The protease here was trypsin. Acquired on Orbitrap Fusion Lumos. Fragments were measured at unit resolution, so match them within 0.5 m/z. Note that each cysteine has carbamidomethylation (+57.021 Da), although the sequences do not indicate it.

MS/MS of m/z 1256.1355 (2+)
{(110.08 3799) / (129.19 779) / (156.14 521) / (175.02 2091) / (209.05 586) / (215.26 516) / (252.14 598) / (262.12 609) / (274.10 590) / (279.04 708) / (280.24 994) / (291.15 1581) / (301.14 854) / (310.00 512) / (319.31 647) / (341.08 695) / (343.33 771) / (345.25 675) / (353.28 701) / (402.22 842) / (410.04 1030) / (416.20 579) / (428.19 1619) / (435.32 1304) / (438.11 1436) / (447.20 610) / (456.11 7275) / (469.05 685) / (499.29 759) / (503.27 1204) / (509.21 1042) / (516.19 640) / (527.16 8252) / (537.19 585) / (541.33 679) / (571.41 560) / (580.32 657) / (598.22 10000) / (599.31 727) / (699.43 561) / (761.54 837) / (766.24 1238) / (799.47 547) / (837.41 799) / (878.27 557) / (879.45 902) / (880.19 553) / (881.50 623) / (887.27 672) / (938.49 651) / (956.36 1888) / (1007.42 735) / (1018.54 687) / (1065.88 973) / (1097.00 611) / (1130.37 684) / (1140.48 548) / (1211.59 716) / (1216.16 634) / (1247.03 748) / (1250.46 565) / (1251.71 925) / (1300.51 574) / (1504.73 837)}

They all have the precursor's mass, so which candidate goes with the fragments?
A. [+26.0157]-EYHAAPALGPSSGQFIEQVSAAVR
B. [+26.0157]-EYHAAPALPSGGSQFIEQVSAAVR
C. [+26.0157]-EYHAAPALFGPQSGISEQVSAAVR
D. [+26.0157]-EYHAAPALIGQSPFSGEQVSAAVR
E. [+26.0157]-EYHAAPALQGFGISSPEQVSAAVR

E, i.e. [+26.0157]-EYHAAPALQGFGISSPEQVSAAVR. Ion types: b and y; matched: 13 for A, 13 for B, 13 for C, 13 for D and 19 for E.

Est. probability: 85%
Fragment matches:
ion	m/z
b5	598.22
b4	527.16
b3	456.11
imm. H	110.08
y1	175.02
y9	956.36
a3	428.19
a2	291.15
b3-H2O	438.11
b7	766.24
y5	503.27
b4-H2O	509.21
b8	879.45
b2-H2O	301.14
y15	1504.73
a4	499.29
prec-H2O++	1247.03
b9	1007.42
b5 13C	599.31
b11	1211.59
y3	345.25
b5-H2O	580.32
y9-H2O	938.49
y22++	1097.00
y2	274.10
y4	416.20
y13	1300.51
b12-H2O	1250.46
b1	156.14